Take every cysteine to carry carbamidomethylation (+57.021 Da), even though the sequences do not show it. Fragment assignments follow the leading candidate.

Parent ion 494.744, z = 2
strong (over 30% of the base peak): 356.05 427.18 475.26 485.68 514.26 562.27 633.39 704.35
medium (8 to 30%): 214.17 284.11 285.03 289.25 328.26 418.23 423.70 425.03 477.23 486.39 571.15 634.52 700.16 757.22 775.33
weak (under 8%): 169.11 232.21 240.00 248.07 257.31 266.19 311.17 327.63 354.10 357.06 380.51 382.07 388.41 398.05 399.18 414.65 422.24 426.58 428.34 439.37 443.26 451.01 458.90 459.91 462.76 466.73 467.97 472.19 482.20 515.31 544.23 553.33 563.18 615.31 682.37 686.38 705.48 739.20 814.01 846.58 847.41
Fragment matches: y2+ +GR 232.21, y3+ +G 289.25, y4+ +E 418.23, y5+ +G 475.26, y6+ +S 562.27, y7+ +A 633.39, y8+ +A 704.35, y9+ +A 775.33, y10+ +A 846.58, y10++ 423.70, b4+ 285.03, b5+ +A 356.05, b6+ +A 427.18, b7+ +S 514.26, b8+ +G 571.15, b9+ +E 700.16, b10+ +G 757.22, y6-H2O+ 544.23, y7-H2O+ 615.31, y8-H2O+ 686.38, b8-H2O+ 553.33, b9-H2O+ 682.37, a5+ 328.26, a6+ 399.18, b3+ or y2-H2O+ 214.17, parent-H2O++ 485.68, b5+ isotope 357.06, b6+ isotope 428.34, b7+ isotope 515.31, y6+ isotope 563.18, y7+ isotope 634.52, y8+ isotope 705.48, y10+ isotope 847.41
Best match: AAAAAASGEGGR - 0.99
Theoretical neutral mass: 987.4734 Da; Backbone bonds with an ion: 9 of 11; From protein: Major ampullate spidroin 3B variant 1 (MaSp3B1, A0A8X6QY90); Species: Nephila pilipes; Measured neutral mass: 987.473 Da; Specificity: one end was not made by the enzyme

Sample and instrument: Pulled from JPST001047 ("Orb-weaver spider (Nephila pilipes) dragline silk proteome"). Organism of origin: Nephila pilipes. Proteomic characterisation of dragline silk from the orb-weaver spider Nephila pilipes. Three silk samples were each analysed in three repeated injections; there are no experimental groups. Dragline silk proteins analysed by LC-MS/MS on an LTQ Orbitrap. Enzymatic digestion was performed using trypsin. Spectra were acquired on LTQ Orbitrap. Fragment tolerance: 0.5 m/z.